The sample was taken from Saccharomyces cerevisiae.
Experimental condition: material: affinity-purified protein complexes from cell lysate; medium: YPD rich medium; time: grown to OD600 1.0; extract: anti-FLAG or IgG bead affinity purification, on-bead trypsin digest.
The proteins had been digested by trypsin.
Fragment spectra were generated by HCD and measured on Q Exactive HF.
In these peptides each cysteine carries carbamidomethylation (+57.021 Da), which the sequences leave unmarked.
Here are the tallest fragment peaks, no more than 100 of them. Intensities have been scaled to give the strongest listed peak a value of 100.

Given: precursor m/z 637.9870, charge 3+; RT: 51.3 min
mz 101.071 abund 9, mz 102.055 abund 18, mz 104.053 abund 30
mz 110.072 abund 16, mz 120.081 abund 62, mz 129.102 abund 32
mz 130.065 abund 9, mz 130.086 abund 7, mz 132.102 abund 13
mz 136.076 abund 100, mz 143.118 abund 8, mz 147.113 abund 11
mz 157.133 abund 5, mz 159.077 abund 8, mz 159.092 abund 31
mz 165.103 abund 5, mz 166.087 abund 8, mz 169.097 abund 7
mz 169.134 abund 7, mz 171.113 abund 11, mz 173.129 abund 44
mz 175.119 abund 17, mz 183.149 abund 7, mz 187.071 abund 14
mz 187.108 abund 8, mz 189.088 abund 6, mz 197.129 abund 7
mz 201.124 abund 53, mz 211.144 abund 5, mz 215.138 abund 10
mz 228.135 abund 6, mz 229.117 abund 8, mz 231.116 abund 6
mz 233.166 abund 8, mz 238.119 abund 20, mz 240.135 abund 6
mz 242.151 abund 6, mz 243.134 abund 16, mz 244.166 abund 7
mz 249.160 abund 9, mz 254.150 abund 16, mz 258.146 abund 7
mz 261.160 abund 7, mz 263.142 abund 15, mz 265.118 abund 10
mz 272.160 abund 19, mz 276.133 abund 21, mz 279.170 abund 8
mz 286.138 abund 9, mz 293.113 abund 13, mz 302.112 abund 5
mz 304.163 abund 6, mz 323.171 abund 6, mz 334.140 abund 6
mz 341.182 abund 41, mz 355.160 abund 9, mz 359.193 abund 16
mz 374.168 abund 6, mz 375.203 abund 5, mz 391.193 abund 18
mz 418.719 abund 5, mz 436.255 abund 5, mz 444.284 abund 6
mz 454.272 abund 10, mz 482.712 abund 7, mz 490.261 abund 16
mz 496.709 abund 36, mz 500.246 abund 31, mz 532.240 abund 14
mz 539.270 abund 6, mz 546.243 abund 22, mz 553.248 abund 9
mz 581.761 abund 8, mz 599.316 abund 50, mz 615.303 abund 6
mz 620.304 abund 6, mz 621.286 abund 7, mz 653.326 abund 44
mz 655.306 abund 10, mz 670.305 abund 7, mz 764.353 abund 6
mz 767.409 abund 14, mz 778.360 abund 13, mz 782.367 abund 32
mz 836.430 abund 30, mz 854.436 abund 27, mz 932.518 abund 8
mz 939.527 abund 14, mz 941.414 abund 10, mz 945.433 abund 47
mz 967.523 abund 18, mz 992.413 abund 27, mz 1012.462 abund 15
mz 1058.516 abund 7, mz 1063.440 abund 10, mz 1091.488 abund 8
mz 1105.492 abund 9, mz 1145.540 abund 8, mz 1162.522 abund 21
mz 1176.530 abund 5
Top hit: REVDVPASIYEYVSER
Conf.: 99%
Other candidates: nothing close
Modifications: none
Calculated mass: 1910.9374 Da
Precursor mass error: +0.9 ppm
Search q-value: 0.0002
From protein: Protein SCP160 (SCP160, P06105)
Observed mass: 1910.939 Da
Order not fixed by the main ion series: R1-D4, P6-A7
Fragment ions:
imm E	102.055
imm Y	136.076
y1	175.119
int ASI-H2O	254.150
int ASI	272.160
y2	304.163
y3-NH3	374.168
b7-H2O++	375.203
y3	391.193
b8-H2O++	418.719
y4	490.261
b4	500.246
b5	599.316
y5	653.326
y6-H2O	764.353
b7	767.409
y6	782.367
b8-H2O	836.430
b8	854.436
a9	939.527
y7	945.433
b9	967.523
y8	1058.516
y9	1145.540